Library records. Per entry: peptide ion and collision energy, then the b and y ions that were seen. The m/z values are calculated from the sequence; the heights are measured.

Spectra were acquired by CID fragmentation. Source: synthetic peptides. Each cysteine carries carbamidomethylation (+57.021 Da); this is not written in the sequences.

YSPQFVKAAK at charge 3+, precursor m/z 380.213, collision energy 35
[147.113, 1] [y1+]
[209.145, 1] [y4++]
[218.150, 1] [y2+]
[251.103, 16] [b2+]
[258.679, 1] [y5++]
[289.187, 1] [y3+]
[332.213, 1] [y6++]
[348.155, 1] [b3+]
[396.242, 1] [y7++]
[417.282, 1] [y4+]
[444.769, 100] [y8++]
[461.245, 1] [b8++]
[476.214, 1] [b4+]
[488.285, 12] [y9++]
[496.764, 1] [b9++]
[516.350, 1] [y5+]
[623.282, 1] [b5+]
[663.419, 1] [y6+]
[722.351, 1] [b6+]
[791.477, 1] [y7+]

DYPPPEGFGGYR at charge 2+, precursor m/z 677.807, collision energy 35
[279.098, 1] [b2+]
[328.661, 1] [y6++]
[338.182, 1] [y2+]
[376.150, 1] [b3+]
[395.204, 1] [y3+]
[441.709, 1] [y8++]
[452.225, 1] [y4+]
[473.203, 1] [b4+]
[490.235, 1] [y9++]
[538.762, 100] [y10++]
[570.256, 1] [b5+]
[599.294, 1] [y5+]
[620.293, 1] [y11++]
[656.315, 1] [y6+]
[699.298, 1] [b6+]
[756.320, 1] [b7+]
[785.358, 1] [y7+]
[882.410, 1] [y8+]
[903.388, 1] [b8+]
[960.410, 1] [b9+]
[979.463, 6] [y9+]
[1017.431, 1] [b10+]
[1076.516, 3] [y10+]
[1180.495, 1] [b11+]

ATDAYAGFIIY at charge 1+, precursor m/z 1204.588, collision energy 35
[359.156, 1] [b4+]
[408.249, 1] [y3+]
[522.219, 2] [b5+]
[555.318, 1] [y4+]
[593.257, 3] [b6+]
[612.339, 1] [y5+]
[650.278, 2] [b7+]
[683.376, 5] [y6+]
[797.346, 27] [b8+]
[846.440, 2] [y7+]
[910.430, 81] [b9+]
[917.477, 1] [y8+]
[1023.515, 100] [b10+]
[1032.504, 1] [y9+]
[1133.551, 1] [y10+]

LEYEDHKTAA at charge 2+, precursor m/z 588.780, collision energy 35
[243.134, 27] [b2+]
[262.140, 3] [y3+]
[264.150, 3] [y5++]
[386.185, 14] [y7++]
[390.235, 12] [y4+]
[406.197, 9] [b3+]
[467.717, 71] [y8++]
[508.738, 34] [b8++]
[527.294, 28] [y5+]
[532.238, 13] [y9++]
[535.240, 40] [b4+]
[544.256, 100] [b9++]
[642.321, 7] [y6+]
[650.267, 15] [b5+]
[771.363, 17] [y7+]
[787.326, 2] [b6+]
[915.421, 24] [b7+]
[934.427, 32] [y8+]
[1016.468, 2] [b8+]

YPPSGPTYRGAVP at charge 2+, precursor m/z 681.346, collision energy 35
[215.139, 1] [y2+]
[261.123, 5] [b2+]
[286.176, 1] [y3+]
[343.198, 1] [y4+]
[358.176, 1] [b3+]
[382.208, 1] [y7++]
[445.208, 1] [b4+]
[459.246, 1] [y9++]
[499.299, 1] [y5+]
[502.230, 3] [b5+]
[510.251, 1] [b9++]
[538.762, 1] [b10++]
[551.288, 14] [y11++]
[574.280, 5] [b11++]
[599.814, 38] [y12++]
[623.814, 100] [b12++]
[662.362, 1] [y6+]
[700.330, 1] [b7+]
[763.410, 1] [y7+]
[860.462, 5] [y8+]
[863.393, 1] [b8+]
[917.484, 5] [y9+]
[1004.516, 2] [y10+]
[1019.495, 1] [b9+]
[1076.516, 1] [b10+]
[1101.569, 35] [y11+]
[1147.553, 3] [b11+]
[1198.621, 1] [y12+]
[1246.621, 6] [b12+]

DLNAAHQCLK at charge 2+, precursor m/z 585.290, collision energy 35
[229.118, 13] [b2+]
[260.197, 5] [y2+]
[343.161, 29] [b3+]
[343.176, 29] [y5++]
[378.695, 7] [y6++]
[414.198, 47] [b4+]
[414.213, 47] [y7++]
[420.228, 25] [y3+]
[455.695, 9] [b8++]
[471.235, 82] [y8++]
[485.235, 24] [b5+]
[512.237, 16] [b9++]
[527.777, 100] [y9++]
[548.286, 42] [y4+]
[622.294, 24] [b6+]
[685.345, 82] [y5+]
[750.353, 13] [b7+]
[756.382, 74] [y6+]
[827.419, 48] [y7+]
[910.384, 20] [b8+]
[941.462, 32] [y8+]
[1023.468, 47] [b9+]
[1054.546, 1] [y9+]

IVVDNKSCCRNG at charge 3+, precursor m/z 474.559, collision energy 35
[190.082, 1] [y2+]
[213.160, 12] [b2+]
[312.228, 1] [b3+]
[335.200, 1] [b6++]
[346.183, 1] [y3+]
[377.142, 1] [y6++]
[378.716, 1] [b7++]
[427.255, 1] [b4+]
[441.189, 2] [y7++]
[458.731, 4] [b8++]
[498.211, 5] [y8++]
[506.214, 1] [y4+]
[541.298, 1] [b5+]
[555.724, 10] [y9++]
[605.259, 100] [y10++]
[654.793, 9] [y11++]
[666.245, 1] [y5+]
[669.393, 1] [b6+]
[673.819, 1] [b11++]
[753.277, 1] [y6+]
[756.425, 1] [b7+]
[916.456, 1] [b8+]
[995.415, 1] [y8+]

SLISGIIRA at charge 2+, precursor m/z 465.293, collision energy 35
[201.123, 56] [b2+]
[246.156, 13] [y2+]
[265.176, 1] [y5++]
[308.692, 1] [y6++]
[314.207, 38] [b3+]
[359.240, 28] [y3+]
[365.235, 72] [y7++]
[401.239, 69] [b4+]
[420.769, 88] [b8++]
[421.777, 9] [y8++]
[458.261, 4] [b5+]
[472.324, 6] [y4+]
[529.346, 100] [y5+]
[571.345, 15] [b6+]
[616.378, 98] [y6+]
[684.429, 9] [b7+]
[729.462, 87] [y7+]
[840.530, 3] [b8+]
[842.546, 1] [y8+]

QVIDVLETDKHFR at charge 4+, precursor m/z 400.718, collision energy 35
[161.597, 1] [y2++]
[175.119, 24] [y1+]
[196.452, 1] [y4+++]
[228.134, 3] [b2+]
[230.127, 3] [y3++]
[268.477, 3] [y6+++]
[294.174, 16] [y4++]
[311.491, 6] [y7+++]
[322.187, 5] [y2+]
[341.218, 2] [b3+]
[349.186, 33] [y8+++]
[351.688, 5] [y5++]
[382.208, 12] [y9+++]
[420.551, 34] [y10+++]
[456.245, 4] [b4+]
[458.245, 48] [y11+++]
[466.733, 100] [y7++]
[491.268, 4] [y12+++]
[523.275, 42] [y8++]
[555.314, 9] [b5+]
[571.309, 1] [b10++]
[572.809, 8] [y9++]
[587.341, 2] [y4+]
[630.323, 11] [y10++]
[668.398, 1] [b6+]
[702.368, 1] [y5+]
[713.372, 1] [b12++]
[797.440, 1] [b7+]

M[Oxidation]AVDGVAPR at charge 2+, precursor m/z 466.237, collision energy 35
[175.119, 3] [y1+]
[219.080, 30] [b2+]
[272.172, 25] [y2+]
[318.148, 59] [b3+]
[343.209, 56] [y3+]
[357.201, 1] [y7++]
[392.719, 1] [y8++]
[433.175, 21] [b4+]
[442.277, 7] [y4+]
[490.197, 5] [b5+]
[499.299, 31] [y5+]
[589.265, 21] [b6+]
[614.326, 100] [y6+]
[660.302, 11] [b7+]
[713.394, 47] [y7+]
[757.355, 1] [b8+]
[784.431, 4] [y8+]

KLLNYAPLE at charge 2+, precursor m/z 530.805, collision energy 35
[148.060, 1] [y1+]
[235.160, 1] [b4++]
[242.186, 1] [b2+]
[261.145, 5] [y2+]
[316.692, 1] [b5++]
[352.211, 2] [b6++]
[355.270, 7] [b3+]
[358.197, 77] [y3+]
[400.737, 18] [b7++]
[429.234, 38] [y4+]
[457.279, 10] [b8++]
[469.313, 6] [b4+]
[592.298, 6] [y5+]
[632.377, 37] [b5+]
[703.414, 100] [b6+]
[706.341, 8] [y6+]
[800.466, 5] [b7+]
[819.425, 3] [y7+]
[913.551, 68] [b8+]
[932.509, 1] [y8+]

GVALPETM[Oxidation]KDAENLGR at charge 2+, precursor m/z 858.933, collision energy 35
[341.218, 4] [b4+]
[345.224, 2] [y3+]
[438.271, 2] [b5+]
[459.267, 10] [y4+]
[472.250, 2] [b9++]
[525.256, 2] [y9++]
[529.763, 1] [b10++]
[565.282, 1] [b11++]
[567.314, 3] [b6+]
[575.780, 7] [y10++]
[588.310, 7] [y5+]
[629.803, 1] [b12++]
[640.301, 5] [y11++]
[659.347, 29] [y6+]
[668.361, 2] [b7+]
[688.827, 100] [y12++]
[743.366, 4] [b14++]
[745.369, 27] [y13++]
[774.374, 16] [y7+]
[780.888, 24] [y14++]
[815.397, 5] [b8+]
[830.422, 15] [y15++]
[902.469, 13] [y8+]
[943.492, 2] [b9+]
[1049.504, 6] [y9+]
[1058.519, 14] [b10+]
[1129.556, 2] [b11+]
[1150.552, 9] [y10+]
[1258.598, 7] [b12+]
[1279.595, 4] [y11+]
[1372.641, 1] [b13+]
[1376.647, 79] [y12+]
[1485.725, 3] [b14+]
[1489.732, 2] [y13+]
[1542.747, 3] [b15+]
[1560.769, 1] [y14+]